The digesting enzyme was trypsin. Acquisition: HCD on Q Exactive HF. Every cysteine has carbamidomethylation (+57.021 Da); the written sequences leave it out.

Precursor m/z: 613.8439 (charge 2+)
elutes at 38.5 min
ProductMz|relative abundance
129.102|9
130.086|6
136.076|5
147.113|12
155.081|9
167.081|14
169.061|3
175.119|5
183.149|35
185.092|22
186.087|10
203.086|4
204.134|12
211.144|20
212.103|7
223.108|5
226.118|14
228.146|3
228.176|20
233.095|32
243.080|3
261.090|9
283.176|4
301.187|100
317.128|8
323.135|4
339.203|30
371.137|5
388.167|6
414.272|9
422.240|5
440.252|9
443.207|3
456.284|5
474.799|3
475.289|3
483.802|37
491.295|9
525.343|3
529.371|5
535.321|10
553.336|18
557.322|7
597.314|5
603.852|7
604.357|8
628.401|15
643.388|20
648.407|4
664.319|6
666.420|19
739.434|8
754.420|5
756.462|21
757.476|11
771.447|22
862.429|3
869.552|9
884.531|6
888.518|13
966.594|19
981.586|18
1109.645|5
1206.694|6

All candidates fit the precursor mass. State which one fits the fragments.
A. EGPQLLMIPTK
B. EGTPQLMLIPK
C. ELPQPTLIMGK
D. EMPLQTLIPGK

D - EMPLQTLIPGK. The counts of b and y ions that match are 1 for A, 2 for B, 2 for C and 10 for D.

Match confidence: 99%
Peaks accounted for: 129.102 = y1-18, 130.086 = y1-17, 147.113 = y1, 204.134 = y2, 233.095 = a2, 243.080 = b2-18, 261.090 = b2, 283.176 = y3-18, 301.187 = y3, 339.203 = internal PLQ, 414.272 = y4, 440.252 = internal PLQT, 456.284 = internal LQTL, 474.799 = y9-18^2, 475.289 = y9-17^2, 483.802 = y9^2, 553.336 = internal PLQTL, 628.401 = y6, 666.420 = internal PLQTLI, 739.434 = y7-17, 756.462 = y7, 869.552 = y8, 966.594 = y9